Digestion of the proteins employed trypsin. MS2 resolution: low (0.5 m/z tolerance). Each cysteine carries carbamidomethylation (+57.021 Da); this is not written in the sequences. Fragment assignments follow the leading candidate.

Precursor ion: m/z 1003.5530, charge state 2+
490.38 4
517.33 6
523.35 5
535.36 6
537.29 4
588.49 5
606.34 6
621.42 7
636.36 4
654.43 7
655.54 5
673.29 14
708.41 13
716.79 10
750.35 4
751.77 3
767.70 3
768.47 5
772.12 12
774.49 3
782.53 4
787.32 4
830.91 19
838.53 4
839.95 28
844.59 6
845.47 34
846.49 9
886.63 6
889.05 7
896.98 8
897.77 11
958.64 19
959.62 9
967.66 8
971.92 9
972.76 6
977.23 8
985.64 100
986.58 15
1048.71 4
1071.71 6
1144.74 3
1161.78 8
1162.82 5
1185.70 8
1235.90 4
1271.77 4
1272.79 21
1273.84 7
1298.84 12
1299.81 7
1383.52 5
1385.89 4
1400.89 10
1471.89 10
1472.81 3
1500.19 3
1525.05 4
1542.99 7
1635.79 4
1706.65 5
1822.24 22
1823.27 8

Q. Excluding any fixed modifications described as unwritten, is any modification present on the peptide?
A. Yes, as follows: a heavy SILAC label on K4, a heavy SILAC label on K15 and a heavy SILAC label on R18.

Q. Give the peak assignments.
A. 621.42 = y5, 708.41 = y6 +S, 845.47 = y7 +H, 958.64 = y8 +I, 1071.71 = y9 +L, 1185.70 = y10 +N, 1272.79 = y11 +S, 1400.89 = y12 +Q, 1471.89 = y13 +A, 1542.99 = y14 +A, 772.12 = y14^2+, 839.95 = y15^2+ +K[+8.0142], 897.77 = y16^2+ +D, 535.36 = b5, 606.34 = b6 +A, 1048.71 = b10, 1161.78 = b11 +I, 1298.84 = b12 +H, 1385.89 = b13 +S, 1822.24 = b17, 490.38 = y4-17, 1525.05 = y14-18, 517.33 = b5-18, 588.49 = b6-18, 1144.74 = b11-17, 846.49 = y7 iso1, 959.62 = y8 iso1, 1162.82 = b11 iso1, 1273.84 = y11 iso1, 1299.81 = b12 iso1, 1472.81 = y13 iso1, 1823.27 = b17 iso1

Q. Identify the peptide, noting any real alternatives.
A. LVDK[+8.0142]AAQSNLIHSNK[+8.0142]ADR[+10.0083] (99%)

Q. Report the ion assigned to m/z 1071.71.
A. The annotation at m/z 1071.71 is y9, which stands for the last 9 residues (LIHSNKADR), charge 1+.